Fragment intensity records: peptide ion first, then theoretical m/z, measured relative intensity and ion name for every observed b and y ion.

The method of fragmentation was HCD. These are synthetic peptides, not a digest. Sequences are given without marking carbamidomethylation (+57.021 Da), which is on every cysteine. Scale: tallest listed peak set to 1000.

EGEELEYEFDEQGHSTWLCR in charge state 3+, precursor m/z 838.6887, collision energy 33
175.1190 [667] <y1>; 187.0713 [377] <b2>
316.1139 [428] <b3>; 335.1496 [337] <y2>
445.1565 [215] <b4>; 448.2337 [290] <y3>
508.7402 [50] <y8^2+>; 572.7695 [61] <y9^2+>
634.3130 [264] <y4>; 637.2908 [187] <y10^2+>
687.2832 [63] <b6>; 694.8042 [187] <y11^2+>
735.3607 [380] <y5>; 768.3384 [419] <y12^2+>
822.3927 [890] <y6>; 832.8597 [383] <y13^2+>
914.3914 [604] <y14^2+>; 959.4516 [445] <y7>
978.9127 [177] <y15^2+>; 1016.4731 [1000] <y8>
1035.4547 [180] <y16^2+>; 1144.5316 [292] <y9>
1273.5742 [227] <y10>; 1388.6012 [275] <y11>
1535.6696 [250] <y12>; 1664.7122 [70] <y13>

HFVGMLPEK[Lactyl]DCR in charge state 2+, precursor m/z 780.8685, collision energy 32
175.1190 [237] <y1>; 285.1346 [1000] <b2>
384.2030 [206] <b3>; 438.6976 [33] <y6^2+>
441.2245 [123] <b4>; 560.7599 [9] <y8^2+>
572.2650 [194] <b5>; 589.2706 [21] <y9^2+>
613.7974 [7] <b10^2+>; 685.3490 [272] <b6>
693.8127 [28] <b11^2+>; 1111.5604 [39] <b9>
1226.5874 [76] <b10>

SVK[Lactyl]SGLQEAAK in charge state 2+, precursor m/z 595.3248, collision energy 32
147.1128 [437] <y1>; 187.1077 [609] <b2>
218.1499 [219] <y2>; 330.1898 [32] <y6^2+>
387.2238 [753] <b3>; 418.2296 [145] <y4>
502.2746 [372] <y9^2+>; 531.2773 [37] <b5>
546.2882 [238] <y5>; 659.3723 [83] <y6>
803.4258 [1000] <y8>; 1003.5419 [276] <y9>
1043.5367 [21] <b10>

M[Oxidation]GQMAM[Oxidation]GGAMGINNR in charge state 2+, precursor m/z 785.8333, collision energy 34
175.1190 [766] <y1>; 205.0641 [119] <b2>
333.1227 [537] <b3>; 403.2048 [192] <y3>
464.1632 [119] <b4>; 573.3104 [315] <y5>
704.3508 [188] <y6>; 832.4094 [95] <y8>
889.4308 [1000] <y9>; 1036.4663 [211] <y10>
1107.5034 [230] <y11>; 1238.5438 [229] <y12>

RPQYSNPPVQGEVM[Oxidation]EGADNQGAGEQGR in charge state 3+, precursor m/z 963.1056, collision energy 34
175.1190 [105] <y1>; 232.1404 [172] <y2>
254.1611 [55] <b2>; 360.1990 [220] <y3>
382.2197 [40] <b3>; 422.2090 [54] <b7^2+>
470.7354 [119] <b8^2+>; 489.2416 [46] <y4>
520.2696 [29] <b9^2+>; 546.2631 [243] <y5>
584.2989 [47] <b10^2+>; 612.8096 [124] <b11^2+>
617.3002 [104] <y6>; 632.3151 [43] <b5>
674.3217 [444] <y7>; 677.3309 [53] <b12^2+>
746.3580 [1000] <b6>; 802.3802 [102] <y8>
843.4108 [45] <b7>; 916.4232 [319] <y9>
1031.4501 [223] <y10>; 1039.5320 [301] <b9>
1071.4795 [49] <y21^2+>; 1102.4872 [115] <y11>
1159.5087 [347] <y12>; 1167.5906 [248] <b10>
1224.6119 [61] <b11>; 1288.5513 [251] <y13>
1353.6545 [206] <b12>; 1435.5867 [113] <y14>
1452.7230 [91] <b13>; 1534.6550 [40] <y15>